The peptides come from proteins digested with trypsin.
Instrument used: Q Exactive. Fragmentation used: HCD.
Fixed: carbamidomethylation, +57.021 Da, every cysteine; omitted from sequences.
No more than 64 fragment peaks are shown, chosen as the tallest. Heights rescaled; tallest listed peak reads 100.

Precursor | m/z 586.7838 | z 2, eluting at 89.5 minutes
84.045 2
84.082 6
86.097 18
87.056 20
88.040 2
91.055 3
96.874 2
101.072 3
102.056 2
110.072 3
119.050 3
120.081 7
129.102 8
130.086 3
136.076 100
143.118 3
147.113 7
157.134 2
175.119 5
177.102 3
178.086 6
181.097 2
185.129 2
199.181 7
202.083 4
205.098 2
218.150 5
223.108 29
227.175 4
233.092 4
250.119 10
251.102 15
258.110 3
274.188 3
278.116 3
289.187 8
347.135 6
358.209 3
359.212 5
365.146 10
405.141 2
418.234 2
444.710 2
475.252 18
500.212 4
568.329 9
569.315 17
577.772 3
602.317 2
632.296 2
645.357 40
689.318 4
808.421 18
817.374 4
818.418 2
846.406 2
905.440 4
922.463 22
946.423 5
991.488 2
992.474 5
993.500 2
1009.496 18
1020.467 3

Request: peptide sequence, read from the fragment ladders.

The uncharged mass of the precursor at m/z 586.7838 (2+) is 1171.553 Da.

The y series goes from the C-terminus, and its starting value is water plus a proton (19.018):
y1 147.113: +128.095 = K
y2 218.150: +71.037 = A
y3 289.187: +71.037 = A
y4 418.234: +129.047 = E
y5 475.252: +57.018 = G
y7 645.357: +170.105 = a gap, perhaps A + V, or G + L/I
y8 808.421: +163.064 = Y
y9 922.463: +114.042 = N
y10 1009.496: +87.033 = S
From the last y ion to the intact peptide (MH+): 163.06 = Y

Stepping through the b ions from the N-terminus, beginning from a proton (1.007):
b2 251.102: +250.095 = a gap, perhaps S + Y
b3 365.146: +114.044 = N

Together the steps give YSNY[170.105]GEAAK, with each open stretch written as its mass.

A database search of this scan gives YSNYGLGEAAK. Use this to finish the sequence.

GL weighs 170.106, for the gap of 170.105.
Calculated mass 1171.551 Da; observed 1171.553 Da.

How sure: very strong, 99%
Annotated peaks: [(136.076, "imm. Y"), (645.357, "y7"), (223.108, "a2"), (922.463, "y9"), (87.056, "imm. N"), (1009.496, "y10"), (808.421, "y8"), (86.097, "imm. L/I"), (475.252, "y5"), (251.102, "b2"), (250.119, "int NY-CO"), (365.146, "b3"), (129.102, "y1-H2O"), (289.187, "y3"), (147.113, "y1"), (347.135, "b3-H2O"), (84.082, "imm. K-NH3"), (218.150, "y2"), (992.474, "y10-NH3"), (233.092, "b2-H2O"), (202.083, "int SN"), (905.440, "y9-NH3"), (577.772, "precursor-H2O^2"), (130.086, "y1-NH3"), (278.116, "int NY"), (258.110, "int GEA"), (84.045, "imm. E-H2O"), (102.056, "imm. E"), (991.488, "y10-H2O"), (418.234, "y4")]